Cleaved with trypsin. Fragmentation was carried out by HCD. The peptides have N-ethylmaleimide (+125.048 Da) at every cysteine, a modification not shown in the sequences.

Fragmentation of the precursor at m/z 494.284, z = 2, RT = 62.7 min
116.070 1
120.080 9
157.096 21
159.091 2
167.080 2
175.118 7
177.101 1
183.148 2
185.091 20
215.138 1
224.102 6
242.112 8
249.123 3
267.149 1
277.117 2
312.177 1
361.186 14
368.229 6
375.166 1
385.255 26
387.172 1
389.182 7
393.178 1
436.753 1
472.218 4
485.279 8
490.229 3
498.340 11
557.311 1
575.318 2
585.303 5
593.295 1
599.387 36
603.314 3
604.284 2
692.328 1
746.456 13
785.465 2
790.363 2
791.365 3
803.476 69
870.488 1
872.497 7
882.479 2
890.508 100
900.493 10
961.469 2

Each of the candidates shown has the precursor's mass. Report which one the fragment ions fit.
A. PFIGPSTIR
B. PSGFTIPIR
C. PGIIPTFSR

(B)
The matched b and y ions number 2 for A, 12 for B and 2 for C.

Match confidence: confident
Fragment ions:
120.080 imm F
157.096 a2
167.080 b2-H2O
175.118 y1
185.091 b2
215.138 int. TI
224.102 b3-H2O
242.112 b3
249.123 int. FT
361.186 a4
368.229 y3-NH3
385.255 y3
389.182 b4
393.178 int. SGFT
436.753 y8-H2O 2+
472.218 b5-H2O
485.279 precursor-H2O 2+
490.229 b5
498.340 y4
575.318 a6
585.303 b6-H2O
599.387 y5
603.314 b6
746.456 y6
785.465 y7-H2O
803.476 y7
872.497 y8-H2O
890.508 y8